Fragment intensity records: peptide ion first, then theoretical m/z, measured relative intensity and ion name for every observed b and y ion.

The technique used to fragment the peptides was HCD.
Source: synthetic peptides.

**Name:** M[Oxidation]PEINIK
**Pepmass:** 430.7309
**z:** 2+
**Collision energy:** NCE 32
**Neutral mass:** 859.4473
No.,m/e,rel_int,Ion
1,147.113,100.0,y1
2,713.419,87.0,y6
3,357.213,71.9,y6++
4,374.240,53.9,y3
5,487.324,50.4,y4
6,616.366,48.9,y5
7,260.197,30.7,y2
8,245.095,13.8,b2
9,374.138,8.7,b3
10,601.265,7.3,b5
11,487.222,6.9,b4

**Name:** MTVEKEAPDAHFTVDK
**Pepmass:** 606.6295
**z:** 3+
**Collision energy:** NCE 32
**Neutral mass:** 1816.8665
No.,m/e,rel_int,Ion
1,147.113,100.0,y1
2,409.214,96.1,y7++
3,609.324,77.6,y5
4,262.140,64.0,y2
5,679.341,64.0,y12++
6,233.095,61.9,b2
7,1029.500,59.3,y9
8,515.254,58.4,y9++
9,793.396,50.0,y14++
10,373.695,43.1,y6++
11,462.256,37.4,y4
12,789.381,36.1,b7
13,843.920,34.8,y15++
14,550.772,33.8,y10++
15,605.282,32.0,b11++
16,743.862,31.6,y13++
17,1001.461,29.2,b9
18,1100.537,25.7,y10
19,746.383,25.7,y6
20,836.388,23.6,b15++
21,1072.498,22.9,b10
22,817.420,22.9,y7
23,718.344,22.2,b6
24,461.206,20.4,b4
25,361.208,18.9,y3
26,932.447,18.6,y8
27,1229.580,17.1,y11
28,615.293,16.9,y11++
29,678.816,13.6,b12++
30,729.340,12.2,b13++
31,332.164,6.6,b3
32,181.108,4.4,y3++
33,778.874,4.3,b14++
34,1357.675,3.7,y12

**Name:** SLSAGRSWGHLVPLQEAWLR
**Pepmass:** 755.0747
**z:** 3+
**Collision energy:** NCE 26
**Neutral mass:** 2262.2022
No.,m/e,rel_int,Ion
1,626.333,100.0,b12++
2,576.799,80.7,b11++
3,1012.557,75.6,y8
4,520.257,51.5,b10++
5,506.782,32.4,y8++
6,1111.626,9.1,y9
7,1251.659,8.4,b12
8,1032.050,6.4,y18++
9,915.505,5.8,y7
10,802.421,5.7,y6
11,556.317,4.5,y9++
12,201.123,4.4,b2
13,1039.507,3.9,b10
14,902.448,3.7,b9
15,1224.710,3.5,y10
16,674.362,3.2,y5
17,545.319,3.2,y4
18,1152.591,2.4,b11
19,175.119,2.3,y1
20,859.952,1.9,b16++
21,674.860,1.6,b13++
22,731.402,1.5,b14++
23,845.426,1.4,b8
24,795.431,1.4,b15++
25,988.510,1.4,b18++
26,988.534,1.4,y17++
27,474.282,1.3,y3
28,895.471,1.1,b17++
29,953.016,0.9,y16++
30,288.203,0.9,y2
31,681.388,0.8,y11++
32,288.155,0.7,b3
33,572.315,0.6,b6

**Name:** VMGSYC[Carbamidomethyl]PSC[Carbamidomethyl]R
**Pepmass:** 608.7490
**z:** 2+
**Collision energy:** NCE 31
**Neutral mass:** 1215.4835
No.,m/e,rel_int,Ion
1,986.382,100.0,y8
2,519.234,50.9,y4
3,679.265,29.4,y5
4,842.328,19.0,y6
5,929.360,12.8,y7
6,231.116,12.0,b2
7,1117.422,9.4,y9
8,559.215,6.3,y9++
9,175.119,5.9,y1
10,288.138,4.2,b3
11,340.136,1.7,y5++
12,421.668,1.2,y6++
13,375.170,1.0,b4
14,335.150,1.0,y2

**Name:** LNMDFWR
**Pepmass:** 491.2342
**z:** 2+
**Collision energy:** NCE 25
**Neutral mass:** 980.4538
No.,m/e,rel_int,Ion
1,754.334,100.0,y5
2,868.377,56.0,y6
3,228.134,54.6,b2
4,623.294,45.5,y4
5,508.267,39.0,y3
6,361.198,13.7,y2
7,175.119,8.7,y1
8,434.692,3.7,y6++
9,377.671,3.1,y5++
10,359.175,2.9,b3
11,474.202,2.7,b4

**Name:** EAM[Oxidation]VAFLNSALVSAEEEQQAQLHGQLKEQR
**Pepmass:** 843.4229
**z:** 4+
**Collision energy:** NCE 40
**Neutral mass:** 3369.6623
No.,m/e,rel_int,Ion
1,858.479,100.0,y7
2,995.538,90.3,y8
3,303.178,72.5,y2
4,175.119,53.5,y1
5,348.122,44.0,b3
6,1108.622,42.5,y9
7,560.315,35.7,y4
8,432.220,35.2,y3
9,201.087,31.3,b2
10,518.228,31.2,b5
11,1236.681,28.9,y10
12,1307.718,28.0,y11
13,665.296,27.1,b6
14,673.399,23.9,y5
15,1055.020,21.0,y18++
16,778.380,17.3,b7
17,911.464,17.0,y15++
18,498.273,16.5,y8++
19,801.458,15.6,y6
20,1011.504,12.9,y17++
21,1435.776,12.9,y12
22,654.363,12.5,y11++
23,846.942,11.6,y14++
24,447.191,11.2,b4
25,1104.554,10.6,y19++
26,782.421,10.3,y13++
27,975.985,7.4,y16++
28,1008.523,5.9,y27+++
29,718.392,5.5,y12++
30,554.815,3.9,y9++
31,429.743,3.3,y7++

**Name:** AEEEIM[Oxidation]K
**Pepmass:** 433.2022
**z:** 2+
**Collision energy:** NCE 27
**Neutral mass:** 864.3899
No.,m/e,rel_int,Ion
1,665.317,100.0,y5
2,201.087,72.5,b2
3,147.113,41.7,y1
4,294.148,33.4,y2
5,536.275,14.7,y4
6,794.360,11.4,y6

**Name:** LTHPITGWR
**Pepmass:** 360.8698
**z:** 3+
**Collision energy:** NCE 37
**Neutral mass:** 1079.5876
No.,m/e,rel_int,Ion
1,175.119,100.0,y1
2,729.404,99.1,y6
3,519.267,37.6,y4
4,361.198,33.5,y2
5,418.220,24.4,y3
6,632.352,13.1,y5
7,352.198,9.5,b3
8,215.139,4.4,b2